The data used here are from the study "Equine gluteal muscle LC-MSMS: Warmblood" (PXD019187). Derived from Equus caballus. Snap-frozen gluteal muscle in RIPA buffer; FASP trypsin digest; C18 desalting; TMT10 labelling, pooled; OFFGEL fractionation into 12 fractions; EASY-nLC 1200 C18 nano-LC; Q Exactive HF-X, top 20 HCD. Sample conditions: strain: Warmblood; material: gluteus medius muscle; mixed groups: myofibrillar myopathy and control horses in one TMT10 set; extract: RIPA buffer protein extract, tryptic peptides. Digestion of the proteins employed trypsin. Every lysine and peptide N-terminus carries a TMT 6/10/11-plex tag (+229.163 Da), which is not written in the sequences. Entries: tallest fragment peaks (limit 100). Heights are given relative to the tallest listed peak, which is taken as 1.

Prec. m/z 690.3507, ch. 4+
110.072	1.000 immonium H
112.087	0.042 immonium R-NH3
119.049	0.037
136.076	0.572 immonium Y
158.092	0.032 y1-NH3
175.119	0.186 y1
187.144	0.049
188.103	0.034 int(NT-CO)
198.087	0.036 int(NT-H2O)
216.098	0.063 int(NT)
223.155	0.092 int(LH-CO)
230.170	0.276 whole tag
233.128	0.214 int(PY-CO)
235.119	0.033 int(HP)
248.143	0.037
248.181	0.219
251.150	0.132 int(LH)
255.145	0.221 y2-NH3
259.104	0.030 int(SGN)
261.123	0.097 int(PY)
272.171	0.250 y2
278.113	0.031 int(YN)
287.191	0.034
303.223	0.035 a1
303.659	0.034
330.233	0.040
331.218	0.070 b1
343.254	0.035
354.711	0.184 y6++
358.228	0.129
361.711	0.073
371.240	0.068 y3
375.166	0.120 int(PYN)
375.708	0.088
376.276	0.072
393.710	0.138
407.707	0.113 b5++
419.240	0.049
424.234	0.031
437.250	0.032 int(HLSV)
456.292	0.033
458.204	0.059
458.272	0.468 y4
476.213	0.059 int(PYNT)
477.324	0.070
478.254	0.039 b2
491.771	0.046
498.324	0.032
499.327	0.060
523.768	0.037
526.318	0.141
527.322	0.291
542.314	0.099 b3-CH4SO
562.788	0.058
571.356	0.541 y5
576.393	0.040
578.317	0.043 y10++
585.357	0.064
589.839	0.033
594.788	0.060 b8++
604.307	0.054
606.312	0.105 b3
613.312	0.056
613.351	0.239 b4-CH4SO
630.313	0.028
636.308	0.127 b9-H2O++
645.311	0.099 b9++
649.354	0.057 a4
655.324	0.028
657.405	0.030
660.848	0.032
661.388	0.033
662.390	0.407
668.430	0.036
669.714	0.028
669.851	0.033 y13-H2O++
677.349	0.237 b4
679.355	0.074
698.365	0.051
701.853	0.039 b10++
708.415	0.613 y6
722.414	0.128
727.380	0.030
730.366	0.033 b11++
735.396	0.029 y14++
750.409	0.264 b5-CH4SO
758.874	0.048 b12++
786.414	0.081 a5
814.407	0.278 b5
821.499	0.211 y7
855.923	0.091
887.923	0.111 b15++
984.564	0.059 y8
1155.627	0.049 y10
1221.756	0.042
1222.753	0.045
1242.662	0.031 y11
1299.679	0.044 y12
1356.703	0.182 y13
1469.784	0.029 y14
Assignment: TM[Oxidation]QAHPYNTLGGSGNYLHLSVPR (99%)
Modified residues: oxidation on M2
Elemental formula: C118[13C]4H189N34[15N]O36S
Mass error: -4.4 ppm
Matched intensity: 72%
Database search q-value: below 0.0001
Protein match: Complement C3 (C3, A0A9L0RG95)
Position in protein: 512-534
Organism: Equus caballus
Order taken from the database: P6-N8, G14-N15